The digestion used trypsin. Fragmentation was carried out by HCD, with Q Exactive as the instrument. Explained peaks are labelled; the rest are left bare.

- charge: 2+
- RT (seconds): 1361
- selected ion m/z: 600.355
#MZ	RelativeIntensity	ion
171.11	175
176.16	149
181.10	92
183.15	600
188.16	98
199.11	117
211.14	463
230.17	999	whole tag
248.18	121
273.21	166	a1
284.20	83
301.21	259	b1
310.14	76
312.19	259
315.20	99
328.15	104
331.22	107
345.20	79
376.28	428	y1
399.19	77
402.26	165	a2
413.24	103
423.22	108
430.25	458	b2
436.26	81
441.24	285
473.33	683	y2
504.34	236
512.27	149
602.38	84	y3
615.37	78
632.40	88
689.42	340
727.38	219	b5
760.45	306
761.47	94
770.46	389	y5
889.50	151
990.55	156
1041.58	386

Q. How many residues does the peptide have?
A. Number of residues: 7.

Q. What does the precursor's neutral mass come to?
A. Subtract 1.00728 from the m/z and multiply the result by 2: 1198.695 Da.

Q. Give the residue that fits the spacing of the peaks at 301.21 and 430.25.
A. The residue mass of glutamate (E) is 129.04, which matches the gap of 129.04.

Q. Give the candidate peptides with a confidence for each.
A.
#1 (+229.16)-AEPAEPK(+229.16)	near certain, 99%

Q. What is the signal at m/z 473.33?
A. m/z 473.33 is assigned as y2, that is, the last 2 residues (PK), charge 1+.

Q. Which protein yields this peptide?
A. Microtubule-associated protein 1Aa (A0A669E0W8), residues 678 to 684 (other genes whose proteins hold it: 1).